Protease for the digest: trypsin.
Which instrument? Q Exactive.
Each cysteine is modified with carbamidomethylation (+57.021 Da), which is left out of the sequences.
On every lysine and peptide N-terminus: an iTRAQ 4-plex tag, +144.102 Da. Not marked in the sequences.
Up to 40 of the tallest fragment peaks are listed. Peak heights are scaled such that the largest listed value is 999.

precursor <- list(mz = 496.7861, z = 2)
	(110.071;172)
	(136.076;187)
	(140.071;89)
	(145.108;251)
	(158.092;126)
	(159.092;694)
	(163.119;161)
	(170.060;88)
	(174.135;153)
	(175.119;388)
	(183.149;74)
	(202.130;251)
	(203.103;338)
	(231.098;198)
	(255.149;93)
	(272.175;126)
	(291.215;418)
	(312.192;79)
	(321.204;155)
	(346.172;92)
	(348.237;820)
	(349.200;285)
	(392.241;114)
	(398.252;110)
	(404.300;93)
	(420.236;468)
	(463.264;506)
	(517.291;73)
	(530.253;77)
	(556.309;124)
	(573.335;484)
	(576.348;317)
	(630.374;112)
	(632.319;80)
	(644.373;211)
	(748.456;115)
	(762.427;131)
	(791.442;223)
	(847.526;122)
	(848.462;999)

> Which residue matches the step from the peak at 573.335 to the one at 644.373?
The step is 71.038; alanine (A) has residue mass 71.037 and matches it.

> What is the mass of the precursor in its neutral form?
Using (m/z − 1.00728) × 2, the mass is 991.558 Da.

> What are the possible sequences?
1. GFAPLTSR (very strong, 99%)

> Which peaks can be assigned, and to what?
145.11  cleaved tag
158.09  y1-NH3
174.14  a1
175.12  y1
202.13  b1
312.19  internal PLT
321.20  a2
346.17  y3-NH3
349.20  b2
392.24  a3
420.24  b3
517.29  b4
556.31  y5-NH3
573.34  y5
630.37  b5
644.37  y6
791.44  y7

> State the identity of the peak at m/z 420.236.
You are looking at b3 at m/z 420.236, which corresponds to the first 3 residues (GFA), charge 1+.

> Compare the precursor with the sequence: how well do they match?
+0.4 ppm, based on a calculated m/z of 496.7859.

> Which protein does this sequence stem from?
Tubulin beta-4A chain (Tubb4a, Q9D6F9), residues 269 to 276 (shared; other genes: 4).

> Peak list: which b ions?
b1, b2, b3, b4 and b5.